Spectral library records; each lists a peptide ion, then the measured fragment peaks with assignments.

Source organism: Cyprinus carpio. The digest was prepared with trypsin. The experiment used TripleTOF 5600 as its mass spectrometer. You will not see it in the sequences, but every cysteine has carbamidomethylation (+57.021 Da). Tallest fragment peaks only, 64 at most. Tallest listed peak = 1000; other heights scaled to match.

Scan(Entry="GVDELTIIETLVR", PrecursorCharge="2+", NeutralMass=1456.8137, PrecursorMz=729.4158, peak_mz=[120.080, 129.103, 157.101, 175.121, 185.054, 199.181, 201.125, 215.137, 227.184, 243.133, 245.077, 272.123, 314.209, 326.172, 340.188, 358.159, 373.166, 383.158, 387.273, 401.164, 415.182, 423.220, 439.249, 441.193, 486.256, 488.320, 514.260, 534.225, 554.290, 558.322, 572.330, 597.291, 615.287, 617.364, 658.398, 698.333, 710.383, 712.436, 715.381, 720.411, 843.528, 844.465, 900.547, 926.570, 933.533, 944.582, 954.572, 1003.512, 1031.561, 1039.632, 1046.639, 1057.658, 1144.642, 1168.695, 1169.652, 1186.732, 1231.670, 1257.733, 1263.579, 1283.705, 1301.732, 1371.698, 1474.707, 1485.730], RelativeIntensity=[35, 114, 78, 34, 25, 35, 52, 42, 43, 52, 122, 133, 87, 36, 35, 104, 35, 35, 61, 60, 78, 35, 43, 78, 87, 165, 35, 34, 52, 26, 42, 70, 35, 323, 35, 25, 79, 29, 25, 25, 476, 25, 93, 34, 26, 1000, 25, 18, 125, 35, 17, 392, 27, 17, 17, 76, 34, 77, 17, 34, 185, 17, 17, 17], annotation=["", "a2", "", "y1", "", "", "", "", "", "internal EL", "internal DE", "b3", "internal TLV", "", "", "internal DEL", "", "b4-H2O", "y3", "b4", "", "", "", "", "a5", "y4", "b5", "", "", "", "", "b6-H2O", "b6", "y5", "", "", "b7-H2O", "y6-H2O", "", "precursor-H2O++", "y7", "", "", "y8-H2O", "", "y8", "", "", "", "y9-H2O", "", "y9", "", "y10-H2O", "", "", "", "", "", "b12", "y11", "", "", ""])
P(correct): 0.99